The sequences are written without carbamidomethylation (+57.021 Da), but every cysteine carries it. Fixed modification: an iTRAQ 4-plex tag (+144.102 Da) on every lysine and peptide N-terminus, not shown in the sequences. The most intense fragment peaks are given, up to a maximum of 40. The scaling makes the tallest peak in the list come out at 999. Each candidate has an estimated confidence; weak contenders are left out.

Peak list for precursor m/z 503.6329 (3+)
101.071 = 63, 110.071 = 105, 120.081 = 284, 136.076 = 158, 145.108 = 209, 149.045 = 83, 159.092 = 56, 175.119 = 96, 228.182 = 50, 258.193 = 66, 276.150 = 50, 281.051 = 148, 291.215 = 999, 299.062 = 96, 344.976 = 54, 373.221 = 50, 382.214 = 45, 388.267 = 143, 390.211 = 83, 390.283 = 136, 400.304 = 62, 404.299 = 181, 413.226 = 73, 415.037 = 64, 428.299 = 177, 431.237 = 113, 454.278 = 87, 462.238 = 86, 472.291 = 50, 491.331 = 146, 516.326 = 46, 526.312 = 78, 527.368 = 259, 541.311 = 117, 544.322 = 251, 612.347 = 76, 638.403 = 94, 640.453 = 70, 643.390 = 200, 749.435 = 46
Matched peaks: y1 +K at 291.215; y2 +Y at 454.278; y3 +S at 541.311; y4 +A at 612.347; b1 +L at 258.193; b3 +GI at 428.299; b4 +V at 527.368; b5 +L at 640.453; a3 at 400.304; imm(Q) at 101.071; imm(Y) at 136.076; tag ion at 145.108
Assignment: LGIVLQEASYK, 99%
Molecular formula: C64[13C]6H117N15[15N]2O19
Calculated monoisotopic mass: 1507.8854 Da
Intensity explained: 45%
Cleavages seen: 8 of 10
Observed mass: 1507.877 Da
Stretches of unproven order: G2-I3, Q6-E7

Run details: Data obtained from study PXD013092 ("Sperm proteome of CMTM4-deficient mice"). Sample organism: Mus musculus. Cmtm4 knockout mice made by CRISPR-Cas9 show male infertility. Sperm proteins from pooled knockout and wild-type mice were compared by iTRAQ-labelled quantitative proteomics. Recorded for this sample: material: sperm; itraq mix: Cmtm4 knockout and wild type. The proteins had been digested by trypsin. The mass spectrometer used for acquisition was Q Exactive.